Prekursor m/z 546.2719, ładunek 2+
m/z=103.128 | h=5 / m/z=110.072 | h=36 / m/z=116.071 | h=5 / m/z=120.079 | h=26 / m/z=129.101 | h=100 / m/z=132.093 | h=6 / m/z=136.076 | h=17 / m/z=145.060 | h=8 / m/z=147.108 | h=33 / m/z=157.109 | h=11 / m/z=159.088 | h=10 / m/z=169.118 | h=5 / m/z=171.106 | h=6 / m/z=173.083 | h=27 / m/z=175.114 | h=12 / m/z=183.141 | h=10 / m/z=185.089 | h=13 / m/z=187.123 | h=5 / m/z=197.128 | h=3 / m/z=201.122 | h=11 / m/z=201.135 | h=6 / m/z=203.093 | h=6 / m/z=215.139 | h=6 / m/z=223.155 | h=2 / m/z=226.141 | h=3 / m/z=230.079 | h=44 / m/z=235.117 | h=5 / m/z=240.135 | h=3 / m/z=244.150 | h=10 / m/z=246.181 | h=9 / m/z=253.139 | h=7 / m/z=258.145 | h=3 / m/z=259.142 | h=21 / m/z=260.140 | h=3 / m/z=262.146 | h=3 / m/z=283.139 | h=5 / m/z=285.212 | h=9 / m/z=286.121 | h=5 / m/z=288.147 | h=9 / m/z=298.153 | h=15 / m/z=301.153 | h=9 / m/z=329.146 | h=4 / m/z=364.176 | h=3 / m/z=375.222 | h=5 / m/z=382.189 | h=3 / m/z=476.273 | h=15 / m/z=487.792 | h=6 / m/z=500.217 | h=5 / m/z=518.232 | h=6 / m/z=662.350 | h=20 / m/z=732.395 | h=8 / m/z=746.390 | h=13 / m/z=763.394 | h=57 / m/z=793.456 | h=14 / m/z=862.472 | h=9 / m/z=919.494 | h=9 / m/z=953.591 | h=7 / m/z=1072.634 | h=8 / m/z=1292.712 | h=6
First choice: DGGVTWTEVK (confidence 99%)
Modified residues: none | Theoretical neutral mass: 1090.5295 Da | Explained intensity: 27% | Bond coverage: 7 of 9 | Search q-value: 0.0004 | Order not shown by the fragments: D1-G2, V9-K10
Fragment ions:
a2	145.060
b3	230.079
internal GVT-H2O	240.135
y2	246.181
internal GVT	258.145
a4	301.153
b4	329.146
y3	375.222
y4	476.273
y5	662.350
y6	763.394
y7	862.472
y8	919.494

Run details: Protease: trypsin.